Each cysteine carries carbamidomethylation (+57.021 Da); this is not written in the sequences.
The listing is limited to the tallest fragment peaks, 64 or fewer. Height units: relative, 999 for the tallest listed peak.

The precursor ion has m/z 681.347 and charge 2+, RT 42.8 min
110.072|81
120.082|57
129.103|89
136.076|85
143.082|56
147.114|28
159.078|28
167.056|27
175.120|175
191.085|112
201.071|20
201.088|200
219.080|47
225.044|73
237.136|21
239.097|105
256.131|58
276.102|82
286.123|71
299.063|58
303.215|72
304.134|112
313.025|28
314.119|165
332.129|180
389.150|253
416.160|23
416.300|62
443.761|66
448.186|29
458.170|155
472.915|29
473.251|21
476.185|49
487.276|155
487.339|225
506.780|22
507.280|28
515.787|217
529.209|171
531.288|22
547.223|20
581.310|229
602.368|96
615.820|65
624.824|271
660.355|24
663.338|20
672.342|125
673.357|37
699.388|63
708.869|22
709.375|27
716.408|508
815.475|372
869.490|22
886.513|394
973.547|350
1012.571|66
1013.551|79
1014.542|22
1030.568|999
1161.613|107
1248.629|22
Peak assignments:
int(SA): 159.078
y1+: 175.120
int(SM-CO): 191.085
int(SM-H2O): 201.071
b2+: 201.088
int(SM): 219.080
int(SMG): 276.102
y2+: 303.215
a3+: 304.134
b3-H2O+: 314.119
b3+: 332.129
b4+: 389.150
y3+: 416.300
y8++: 443.761
a5+: 448.186
b5-H2O+: 458.170
b5+: 476.185
y9++: 487.276
y4+: 487.339
y10-H2O++: 506.780
y10-H2O++ M+1: 507.280
y10++: 515.787
b6-H2O+: 529.209
b6+: 547.223
y11++: 581.310
y5+: 602.368
y12-H2O++: 615.820
y12++: 624.824
parent-H2O++: 672.342
y6-NH3+: 699.388
y6+: 716.408
y7+: 815.475
y8-NH3+: 869.490
y8+: 886.513
y9+: 973.547
y10+: 1030.568
y11+: 1161.613
Candidate sequences:
* (ac)-ASMGSAVNDALKR	very high
Modified residues: acetylation on the N-terminus
Elemental formula: C55H96N18O20S
Cleavages seen: 12 of 12
Organism: Homo sapiens
Precursor neutral mass: 1360.679 Da
Residues whose order the peaks leave open: none

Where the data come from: This one is from Homo sapiens. Fragmentation mode: HCD.